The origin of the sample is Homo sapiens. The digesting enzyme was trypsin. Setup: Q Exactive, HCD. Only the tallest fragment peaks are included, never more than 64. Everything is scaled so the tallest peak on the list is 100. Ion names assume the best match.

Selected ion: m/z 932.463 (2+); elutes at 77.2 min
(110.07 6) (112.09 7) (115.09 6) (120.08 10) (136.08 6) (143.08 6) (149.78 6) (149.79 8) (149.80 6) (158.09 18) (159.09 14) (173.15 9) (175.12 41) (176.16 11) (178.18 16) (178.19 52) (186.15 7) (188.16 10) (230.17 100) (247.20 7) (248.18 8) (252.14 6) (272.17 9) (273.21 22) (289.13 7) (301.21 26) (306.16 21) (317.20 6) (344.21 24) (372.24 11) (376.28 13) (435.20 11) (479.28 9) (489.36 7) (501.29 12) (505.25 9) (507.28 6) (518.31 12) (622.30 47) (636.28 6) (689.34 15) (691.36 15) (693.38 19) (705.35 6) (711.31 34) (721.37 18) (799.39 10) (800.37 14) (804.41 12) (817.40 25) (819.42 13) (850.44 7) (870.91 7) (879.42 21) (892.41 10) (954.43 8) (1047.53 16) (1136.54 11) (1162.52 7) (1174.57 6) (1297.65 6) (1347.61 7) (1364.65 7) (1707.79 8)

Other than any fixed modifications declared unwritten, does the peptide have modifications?
Yes. To be listed: a TMT 6/10/11-plex tag on the N-terminus and oxidation to kynurenine on W4.

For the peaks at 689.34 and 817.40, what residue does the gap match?
Spacing 128.06 -> glutamine (Q), residue mass 128.06.

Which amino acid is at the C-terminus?
R, arginine.

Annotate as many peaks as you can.
y(1) +R at 175.12, y(4) +WSG at 505.25, y(6) +PS at 689.34, y(7) +Q at 817.40, b(1) +(tmt)-A at 301.21, b(2) +A at 372.24, b(3) +E at 501.29, b(4) +W(kyn) at 691.36, b(5) +Q at 819.42, b(7) +LD at 1047.53, y(1)-NH3 at 158.09, y(7)-H2O at 799.39, y(7)-NH3 at 800.37, a(1) at 273.21, imm R-NH3 at 112.09, imm W at 159.09, intact tag at 230.17

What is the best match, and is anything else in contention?
(tmt)-AAEW(kyn)QLDQPSWSGR 90%